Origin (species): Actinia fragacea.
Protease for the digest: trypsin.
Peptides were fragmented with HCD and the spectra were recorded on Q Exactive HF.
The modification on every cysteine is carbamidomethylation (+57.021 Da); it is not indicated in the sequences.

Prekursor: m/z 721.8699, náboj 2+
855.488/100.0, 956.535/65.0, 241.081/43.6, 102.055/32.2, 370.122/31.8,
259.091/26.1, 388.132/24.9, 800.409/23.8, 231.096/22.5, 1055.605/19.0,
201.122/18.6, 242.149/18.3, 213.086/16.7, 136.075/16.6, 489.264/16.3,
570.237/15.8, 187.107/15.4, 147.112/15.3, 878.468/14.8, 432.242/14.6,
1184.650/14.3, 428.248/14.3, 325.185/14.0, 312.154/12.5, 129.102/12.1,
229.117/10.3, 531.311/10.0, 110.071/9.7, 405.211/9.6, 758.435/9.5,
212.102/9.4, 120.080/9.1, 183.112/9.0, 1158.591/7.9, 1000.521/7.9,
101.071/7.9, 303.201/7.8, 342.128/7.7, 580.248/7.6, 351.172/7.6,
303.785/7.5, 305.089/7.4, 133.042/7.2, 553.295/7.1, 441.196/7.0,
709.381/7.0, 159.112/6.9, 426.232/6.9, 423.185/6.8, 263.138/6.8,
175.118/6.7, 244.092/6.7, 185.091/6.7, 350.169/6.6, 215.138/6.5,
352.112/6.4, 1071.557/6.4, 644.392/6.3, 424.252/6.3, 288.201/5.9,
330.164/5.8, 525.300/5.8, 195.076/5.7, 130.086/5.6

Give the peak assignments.
147.112 y1 +K, 303.201 y3 +GV, 432.242 y4 +E, 531.311 y5 +V, 644.392 y6 +L, 758.435 y7 +N, 855.488 y8 +P, 428.248 y8(2+), 956.535 y9 +T, 1184.650 y11 +DL, 259.091 b2 +EE, 129.102 y1-18, 130.086 y1-17, 241.081 b2-18, 570.237 b5-18, 102.055 a1, 231.096 a2, 201.122 int. DL-28, 212.102 int. PN, 215.138 int. LT, 229.117 int. DL, 312.154 int. DLT-18, 325.185 int. PNL, 330.164 int. DLT, 424.252 int. PNLV, 426.232 int. LTPN, 553.295 int. PNLVE

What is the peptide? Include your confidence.
#1 EEDLTPNLVEGVK: 0.99

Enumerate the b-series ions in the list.
b2.

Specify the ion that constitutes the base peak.
The peak at m/z 855.488 is the ion y8, which here means the last 8 residues (PNLVEGVK), charge 1+.

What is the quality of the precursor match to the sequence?
The deviation from the calculated m/z of 721.8723 is -3.3 ppm.

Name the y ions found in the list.
y1, y3, y4, y5, y6, y7, y8, y9 and y11.